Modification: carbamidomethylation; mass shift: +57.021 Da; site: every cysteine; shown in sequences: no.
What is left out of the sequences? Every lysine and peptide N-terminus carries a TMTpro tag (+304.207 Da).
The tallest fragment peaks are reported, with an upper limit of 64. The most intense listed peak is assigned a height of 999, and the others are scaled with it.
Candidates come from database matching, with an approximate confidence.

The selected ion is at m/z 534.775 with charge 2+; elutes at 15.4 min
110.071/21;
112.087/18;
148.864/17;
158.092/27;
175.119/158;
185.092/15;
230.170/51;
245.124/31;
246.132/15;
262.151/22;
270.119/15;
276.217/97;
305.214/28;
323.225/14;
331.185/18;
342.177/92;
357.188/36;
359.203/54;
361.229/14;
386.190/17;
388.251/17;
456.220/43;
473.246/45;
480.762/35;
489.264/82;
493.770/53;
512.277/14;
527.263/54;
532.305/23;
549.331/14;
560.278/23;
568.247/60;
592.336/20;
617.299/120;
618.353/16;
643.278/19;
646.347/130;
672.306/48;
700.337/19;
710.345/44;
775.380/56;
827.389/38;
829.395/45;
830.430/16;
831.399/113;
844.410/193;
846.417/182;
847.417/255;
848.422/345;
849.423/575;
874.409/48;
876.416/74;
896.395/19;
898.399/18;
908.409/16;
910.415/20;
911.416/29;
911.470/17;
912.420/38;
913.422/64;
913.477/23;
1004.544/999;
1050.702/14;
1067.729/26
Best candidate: M[Oxidation]GSNPSR (confident)
PTMs: oxidation on M1; Monoisotopic mass: 1067.5354 Da; Matched intensity: 19%; Cleavages seen: 6 of 6; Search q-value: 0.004; Protein: Elongation factor G, mitochondrial (Gfm1, Q8K0D5); Protein positions: 180-186; Taxon: Mus musculus; Observed mass: 1067.535 Da
Peak assignments: 112.087 Imm-R-NH3, 158.092 y1-NH3, 175.119 y1, 245.124 y2-NH3, 262.151 y2, 305.214 cleaved tag, 342.177 y3-NH3, 359.203 y3, 456.220 y4-NH3, 473.246 y4, 532.305 b3-CH4SO, 560.278 y5, 617.299 y6, 646.347 b4-CH4SO, 710.345 b4, 830.430 b6-CH4SO, 876.416 b6-H2O

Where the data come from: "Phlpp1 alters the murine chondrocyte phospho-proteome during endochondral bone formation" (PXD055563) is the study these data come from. Organism(s): Mus musculus. Sample details: material: chondrocytes; extract: total protein (unenriched); fraction: 04. Enzymatic digestion was performed using trypsin. Mass spectrometer used: Orbitrap Fusion Lumos.